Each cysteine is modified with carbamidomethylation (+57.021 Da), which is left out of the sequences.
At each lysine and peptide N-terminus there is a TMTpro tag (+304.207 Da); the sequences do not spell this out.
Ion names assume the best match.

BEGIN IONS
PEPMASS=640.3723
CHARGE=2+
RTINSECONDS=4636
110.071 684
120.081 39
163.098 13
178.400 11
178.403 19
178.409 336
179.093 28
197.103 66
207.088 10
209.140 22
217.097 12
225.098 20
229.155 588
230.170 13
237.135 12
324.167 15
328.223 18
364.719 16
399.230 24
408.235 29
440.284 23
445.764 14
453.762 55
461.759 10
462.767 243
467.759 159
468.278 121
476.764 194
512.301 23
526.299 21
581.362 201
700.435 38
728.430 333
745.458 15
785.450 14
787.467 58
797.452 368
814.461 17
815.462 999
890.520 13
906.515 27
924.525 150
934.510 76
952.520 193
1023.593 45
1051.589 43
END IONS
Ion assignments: 229.155: y2, 328.223: y3, 468.278: b1, 581.362: b2, 728.430: b3, 815.462: b4, 952.520: b5, 476.764: b5++, 1051.589: b6, 526.299: b6++, 797.452: b4-H2O, 934.510: b5-H2O, 467.759: b5-H2O++, 440.284: a1, 700.435: a3, 787.467: a4, 924.525: a5, 1023.593: a6, 197.103: internal SH-CO, 207.088: internal SH-H2O, 209.140: internal HV-CO, 225.098: internal SH, 237.135: internal HV, 324.167: internal SHV, 110.071: imm. H, 120.081: imm. F
Proposed peptide: YLFSHVPL - 0.99
Modifications: only the fixed ones; Chemical formula: C57[13C]7H95N11[15N]2O14; Calculated monoisotopic mass: 1278.7297 Da; Explained intensity: 83%; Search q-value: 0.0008; Neutral mass: 1278.730 Da; Cleavage: one end was not made by the enzyme; Stretches of unproven order: P7-L8

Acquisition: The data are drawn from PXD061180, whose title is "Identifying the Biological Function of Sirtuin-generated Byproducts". The sample was obtained from Homo sapiens. Recorded for this sample: strain: HCT116; material: cell lysate; extract: soluble fraction after 48-58 °C heat gradient; multiplexed treatments: water control, O-acetyl-ADP-ribose, ADP-ribose, nicotinamide, NAD, AMP (1 mM each). Proteolytic enzyme: trypsin. Fragment spectra were generated by HCD and measured on Orbitrap Fusion Lumos.